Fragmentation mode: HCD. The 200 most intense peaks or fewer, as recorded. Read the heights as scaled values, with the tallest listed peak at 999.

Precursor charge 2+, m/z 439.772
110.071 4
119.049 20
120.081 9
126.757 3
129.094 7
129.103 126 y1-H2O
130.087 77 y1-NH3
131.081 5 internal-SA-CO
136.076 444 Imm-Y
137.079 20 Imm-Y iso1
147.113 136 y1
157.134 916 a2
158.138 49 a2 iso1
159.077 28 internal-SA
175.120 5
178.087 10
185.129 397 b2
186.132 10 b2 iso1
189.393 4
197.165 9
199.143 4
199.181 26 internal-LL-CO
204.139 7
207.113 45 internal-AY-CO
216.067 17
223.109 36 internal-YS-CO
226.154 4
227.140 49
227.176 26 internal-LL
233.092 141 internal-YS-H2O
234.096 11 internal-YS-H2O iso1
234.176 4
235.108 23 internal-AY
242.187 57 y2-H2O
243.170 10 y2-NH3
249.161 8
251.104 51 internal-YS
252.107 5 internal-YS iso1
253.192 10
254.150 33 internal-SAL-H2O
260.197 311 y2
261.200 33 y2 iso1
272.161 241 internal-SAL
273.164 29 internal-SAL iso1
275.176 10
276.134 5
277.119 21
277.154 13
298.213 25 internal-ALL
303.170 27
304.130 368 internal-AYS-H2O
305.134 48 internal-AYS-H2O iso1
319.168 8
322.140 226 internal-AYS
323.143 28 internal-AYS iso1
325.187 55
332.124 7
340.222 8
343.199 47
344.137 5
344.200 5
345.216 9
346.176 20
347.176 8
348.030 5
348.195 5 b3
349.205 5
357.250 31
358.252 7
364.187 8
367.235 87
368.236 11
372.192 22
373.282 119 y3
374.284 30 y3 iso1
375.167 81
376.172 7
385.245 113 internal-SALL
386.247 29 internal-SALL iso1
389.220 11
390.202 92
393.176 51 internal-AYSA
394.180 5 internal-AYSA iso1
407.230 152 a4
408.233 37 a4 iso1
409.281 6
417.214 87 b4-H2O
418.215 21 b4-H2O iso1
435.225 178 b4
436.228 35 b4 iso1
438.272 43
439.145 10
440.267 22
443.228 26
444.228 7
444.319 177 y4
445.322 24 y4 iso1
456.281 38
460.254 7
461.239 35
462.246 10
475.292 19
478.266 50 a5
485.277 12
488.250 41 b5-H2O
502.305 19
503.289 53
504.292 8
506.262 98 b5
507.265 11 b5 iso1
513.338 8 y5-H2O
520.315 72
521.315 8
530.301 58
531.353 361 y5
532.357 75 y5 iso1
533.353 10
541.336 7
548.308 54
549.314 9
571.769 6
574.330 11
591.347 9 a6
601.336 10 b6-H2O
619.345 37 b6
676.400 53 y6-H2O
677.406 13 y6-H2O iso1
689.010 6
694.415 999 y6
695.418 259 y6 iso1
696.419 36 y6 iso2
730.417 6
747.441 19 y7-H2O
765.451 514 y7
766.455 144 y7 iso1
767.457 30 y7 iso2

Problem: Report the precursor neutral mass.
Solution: 877.529 Da, the result of (m/z minus 1.00728) times 2.

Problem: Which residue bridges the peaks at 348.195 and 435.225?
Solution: A gap of 87.030 fits serine (S), residue mass 87.032.

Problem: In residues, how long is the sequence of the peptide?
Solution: The peptide is 8 residues long.

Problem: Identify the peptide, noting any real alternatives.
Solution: LAYSALLK
Assignment confidence: near certain

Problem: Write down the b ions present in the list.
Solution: b2, b3, b4, b5 and b6.

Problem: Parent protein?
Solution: Fizzy-related protein homolog (FZR1, Q9UM11), residues 89 to 96.

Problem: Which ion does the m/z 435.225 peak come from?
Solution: Peak at m/z 435.225, assigned b4: the first 4 residues (LAYS), charge 1+.

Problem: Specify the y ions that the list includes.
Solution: y1, y2, y3, y4, y5, y6 and y7.